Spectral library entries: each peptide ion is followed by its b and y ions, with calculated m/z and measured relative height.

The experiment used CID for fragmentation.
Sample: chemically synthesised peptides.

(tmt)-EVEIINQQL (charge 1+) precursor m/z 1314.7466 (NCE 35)
[813.492,100][b5] [1183.652,97][b8] [700.408,91][b4] [1055.593,88][b7] [587.324,78][b3] [927.535,55][b6] [458.281,12][b2] [956.541,1][y8]

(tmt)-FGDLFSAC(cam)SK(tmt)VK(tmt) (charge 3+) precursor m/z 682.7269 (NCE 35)
[749.447,100][y9^2] [549.287,87][b3] [835.471,55][y11^2] [376.276,24][y1] [619.371,22][y7^2] [786.418,19][b10^2] [475.344,15][y2] [540.336,14][y5^2] [575.855,14][y6^2] [662.371,14][b4]
[692.905,13][y8^2] [809.440,11][b5] [377.239,10][b1] [460.321,9][y4^2] [806.960,8][y10^2] [896.472,6][b6] [919.634,6][y4] [967.509,6][b7] [832.602,5][y3] [416.805,4][y3^2]
[434.260,4][b2] [1079.665,4][y5] [1127.539,3][b8] [1237.734,3][y7] [1150.702,2][y6] [1214.571,1][b9] [1384.802,1][y8]

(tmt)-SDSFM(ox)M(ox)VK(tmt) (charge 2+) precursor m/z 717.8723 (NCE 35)
[432.229,100][b2] [1003.515,50][y6] [376.276,35][y1] [1059.469,18][b7] [317.202,12][b1] [475.344,12][y2] [519.261,12][b3] [622.380,11][y3] [666.330,11][b4] [813.365,11][b5]
[960.400,8][b6] [769.415,5][y4] [916.483,5][y5] [1118.542,5][y7] [559.775,3][y7^2] [458.745,2][y5^2]

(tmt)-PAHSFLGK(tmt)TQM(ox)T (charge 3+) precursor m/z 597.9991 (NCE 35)
[648.895,100][b8^2] [763.448,82][b10^2] [385.213,51][b5^2] [699.419,45][b9^2] [910.487,43][y6] [441.755,42][b6^2] [535.319,37][b3] [311.679,29][b4^2] [512.289,20][y7^2] [398.260,17][b2]
[769.419,17][b5] [267.101,14][y2] [268.163,12][b3^2] [496.207,12][y4] [622.351,12][b4] [629.339,12][y9^2] [1023.571,12][y7] [470.266,11][b7^2] [882.503,9][b6] [733.387,6][y11^2]
[853.465,6][y5] [455.747,5][y6^2] [395.159,3][y3] [939.525,3][b7] [1170.639,3][y8] [427.236,2][y5^2] [697.869,2][y10^2] [836.966,2][b11^2]

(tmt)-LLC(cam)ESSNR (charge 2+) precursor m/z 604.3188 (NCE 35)
[745.412,100][b4] [463.226,91][y4] [865.383,71][y7] [343.254,47][b1] [752.299,44][y6] [456.338,39][b2] [1033.519,37][b7] [832.444,35][b5] [616.369,26][b3] [919.476,23][b6]
[376.194,19][y3] [592.269,19][y5] [175.119,6][y1] [289.162,4][y2] [433.195,3][y7^2]

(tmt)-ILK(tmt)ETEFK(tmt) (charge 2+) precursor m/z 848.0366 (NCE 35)
[523.344,100][y2] [676.913,90][y7^2] [753.434,85][y4] [1172.729,84][b6] [942.639,63][b4] [1352.819,55][y7] [813.596,54][b3] [882.477,48][y5] [376.276,42][y1] [1239.735,42][y6]
[1319.797,32][b7] [343.254,31][b1] [620.371,26][y6^2] [586.868,25][b6^2] [652.387,25][y3] [456.338,23][b2] [1043.687,18][b5] [660.402,13][b7^2] [377.221,8][y4^2] [522.347,8][b5^2]
[471.823,7][b4^2]

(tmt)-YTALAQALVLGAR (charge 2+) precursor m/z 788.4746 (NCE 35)
[1183.716,100][y12] [678.402,93][b4] [898.547,91][y9] [565.318,65][b3] [1011.631,56][y10] [1082.668,54][y11] [393.234,53][b1] [749.440,51][b5] [827.510,45][y8] [494.281,44][b2]
[948.535,40][b7] [1061.619,39][b8] [1160.688,37][b9] [877.498,33][b6] [699.451,30][y7] [628.414,19][y6] [416.262,17][y4] [515.330,17][y5] [1273.772,17][b10] [1401.830,9][b12]
[303.178,7][y3] [1330.793,7][b11]

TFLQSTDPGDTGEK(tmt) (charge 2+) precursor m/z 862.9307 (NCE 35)
[932.489,100][y7] [793.373,39][b7] [1047.516,24][y8] [738.873,21][y12^2] [1235.595,17][y10] [663.387,11][y4] [682.331,11][y11^2] [1148.563,10][y9] [562.340,7][y3] [376.276,6][y1]
[490.266,6][b4] [812.407,6][y13^2] [835.436,6][y6] [577.298,4][b5] [778.414,4][y5] [1062.474,4][b10] [1163.521,4][b11] [466.748,3][y7^2] [678.346,3][b6] [1349.586,3][b13]
[249.123,2][b2] [362.207,2][b3] [505.318,2][y2] [947.447,2][b9] [1363.654,2][y11] [524.261,1][y8^2] [618.301,1][y10^2] [1220.543,1][b12]

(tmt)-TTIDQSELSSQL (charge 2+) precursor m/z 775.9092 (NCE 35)
[1117.594,100][b8] [660.377,95][b4] [1004.510,77][b7] [676.351,73][y6] [545.350,68][b3] [1204.626,55][b9] [788.435,36][b5] [1291.658,36][b10] [547.309,32][y5] [875.467,32][b6]
[891.442,32][y8] [1006.469,32][y9] [434.225,23][y4] [347.193,18][y3] [763.383,14][y7] [331.218,9][b1] [432.266,9][b2] [260.160,5][y2] [1220.600,5][y11]

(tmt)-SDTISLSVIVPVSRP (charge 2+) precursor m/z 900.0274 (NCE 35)
[842.496,100][b14^2] [767.477,22][y7] [1244.730,21][b10] [846.477,20][b6] [432.229,17][b2] [866.546,17][y8] [1367.826,16][y13] [555.325,15][y5] [1153.694,14][y11] [953.578,13][y9]
[1145.661,13][b9] [733.393,12][b5] [654.393,10][y6] [646.361,8][b4] [741.930,8][y14^2] [1032.578,8][b8] [1066.662,7][y10] [1266.778,7][y12] [533.277,6][b3] [458.272,5][y4]
[933.509,4][b7] [359.204,3][y3] [684.417,3][y13^2] [477.293,2][y9^2] [533.835,2][y10^2] [577.351,2][y11^2] [1341.783,2][b11] [1527.883,2][b13] [272.172,1][y2] [633.893,1][y12^2]
[1683.984,1][b14]

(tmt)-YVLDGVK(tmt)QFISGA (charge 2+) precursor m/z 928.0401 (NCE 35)
[883.516,100][b12^2] [754.948,64][b9^2] [720.413,58][b4] [1135.667,38][y9] [811.490,36][b10^2] [855.006,32][b11^2] [681.413,25][b8^2] [682.393,25][y11^2] [876.503,13][b6] [1363.778,13][y11]
[777.434,10][b5] [492.302,9][b2] [605.386,9][b3] [617.384,9][b7^2] [979.577,9][y7] [393.234,8][b1] [1250.694,8][y10] [1233.761,5][b7] [1462.847,4][y12] [622.320,3][y6]
[347.193,2][y4] [568.337,2][y9^2] [731.927,2][y12^2] [494.261,1][y5] [625.851,1][y10^2] [1078.646,1][y8] [1361.819,1][b8]

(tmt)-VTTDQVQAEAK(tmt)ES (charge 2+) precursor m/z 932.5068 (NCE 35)
[879.986,100][b12^2] [646.361,81][b4] [815.464,57][b11^2] [1218.653,46][y9] [1201.626,37][b9] [663.387,30][y4] [774.419,26][b5] [863.467,22][y6] [873.488,22][b6] [1535.775,19][y12]
[991.526,18][y7] [792.430,17][y5] [1001.547,17][b7] [1090.594,13][y8] [329.239,11][b1] [592.350,11][y3] [1072.584,10][b8] [1434.727,8][y11] [430.286,7][b2] [1272.663,7][b10]
[1333.680,7][y10] [531.334,6][b3] [545.801,1][y8^2] [717.867,1][y11^2] [768.391,1][y12^2]